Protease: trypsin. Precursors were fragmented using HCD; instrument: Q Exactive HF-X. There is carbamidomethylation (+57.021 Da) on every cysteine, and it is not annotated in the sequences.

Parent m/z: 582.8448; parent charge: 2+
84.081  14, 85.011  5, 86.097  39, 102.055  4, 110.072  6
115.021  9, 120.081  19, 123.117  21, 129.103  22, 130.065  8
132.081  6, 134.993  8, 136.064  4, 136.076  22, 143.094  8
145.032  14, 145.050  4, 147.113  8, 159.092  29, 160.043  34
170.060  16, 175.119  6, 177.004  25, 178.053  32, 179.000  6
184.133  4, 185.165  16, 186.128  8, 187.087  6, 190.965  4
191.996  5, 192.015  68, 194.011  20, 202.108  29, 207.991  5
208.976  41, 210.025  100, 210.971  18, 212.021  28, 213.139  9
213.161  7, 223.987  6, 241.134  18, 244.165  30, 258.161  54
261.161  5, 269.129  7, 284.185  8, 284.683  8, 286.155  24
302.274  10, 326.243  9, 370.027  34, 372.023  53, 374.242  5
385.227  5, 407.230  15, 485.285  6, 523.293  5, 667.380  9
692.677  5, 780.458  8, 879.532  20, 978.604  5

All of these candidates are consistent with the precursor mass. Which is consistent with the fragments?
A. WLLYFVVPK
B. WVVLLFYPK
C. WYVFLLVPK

The answer is B. Matches (b and y ions) = 3 for A, 9 for B and 3 for C.

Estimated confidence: confident, 99%
Matched peaks: 147.113 y(1), 244.165 y(2), 407.230 y(3), 667.380 y(5), 780.458 y(6), 879.532 y(7), 978.604 y(8), 286.155 b(2), 385.227 b(3), 129.103 y(1)-H2O, 258.161 a(2), 326.243 int(VLL), 374.242 int(LLF), 84.081 K-NH3 immonium, 86.097 L/I immonium, 120.081 F immonium, 136.076 Y immonium, 159.092 W immonium